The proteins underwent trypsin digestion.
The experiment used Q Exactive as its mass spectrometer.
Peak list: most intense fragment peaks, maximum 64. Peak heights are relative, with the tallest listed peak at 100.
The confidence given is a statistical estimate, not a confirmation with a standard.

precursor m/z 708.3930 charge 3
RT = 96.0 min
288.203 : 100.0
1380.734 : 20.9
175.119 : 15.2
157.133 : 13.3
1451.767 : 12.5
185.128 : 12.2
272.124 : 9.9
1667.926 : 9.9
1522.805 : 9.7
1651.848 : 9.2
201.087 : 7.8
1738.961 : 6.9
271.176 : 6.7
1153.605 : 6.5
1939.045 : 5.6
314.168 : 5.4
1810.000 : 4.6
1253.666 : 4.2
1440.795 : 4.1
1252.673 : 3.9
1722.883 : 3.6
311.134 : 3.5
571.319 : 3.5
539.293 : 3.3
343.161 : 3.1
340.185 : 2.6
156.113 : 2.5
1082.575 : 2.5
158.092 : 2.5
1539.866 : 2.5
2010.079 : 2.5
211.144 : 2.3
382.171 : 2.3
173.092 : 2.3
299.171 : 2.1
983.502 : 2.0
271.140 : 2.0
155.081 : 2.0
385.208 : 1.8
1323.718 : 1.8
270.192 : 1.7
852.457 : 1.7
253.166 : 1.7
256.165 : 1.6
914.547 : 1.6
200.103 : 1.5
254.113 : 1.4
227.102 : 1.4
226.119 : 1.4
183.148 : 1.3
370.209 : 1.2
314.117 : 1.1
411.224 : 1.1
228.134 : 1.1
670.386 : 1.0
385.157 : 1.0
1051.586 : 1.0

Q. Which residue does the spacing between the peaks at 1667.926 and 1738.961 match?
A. The observed gap, 71.035, agrees with the residue mass of alanine (A), 71.037.

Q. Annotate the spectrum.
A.
175.119  y1 +R
288.203  y2 +I
571.319  y5 +PAD
670.386  y6 +V
1440.795  y13
1539.866  y14 +V
1667.926  y16 +GA
1738.961  y17 +A
1810.000  y18 +A
1939.045  y19 +E
2010.079  y20 +A
185.128  b2 +IA
314.168  b3 +E
385.208  b4 +A
158.092  y1-NH3
270.192  y2-H2O
271.176  y2-NH3
1051.586  y9-NH3
1252.673  y11-H2O
1253.666  y11-NH3
852.457  b18-NH3++
157.133  a2
173.092  internal-AE-CO
200.103  internal-AAG
201.087  internal-AE
228.134  internal-GAV
254.113  internal-AEA-H2O
271.140  internal-AAGA
272.124  internal-AEA
299.171  internal-AGAV
343.161  internal-AEAA

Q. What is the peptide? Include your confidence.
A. IAEAAGAVAVMALERVPADIR
Certainty: very strong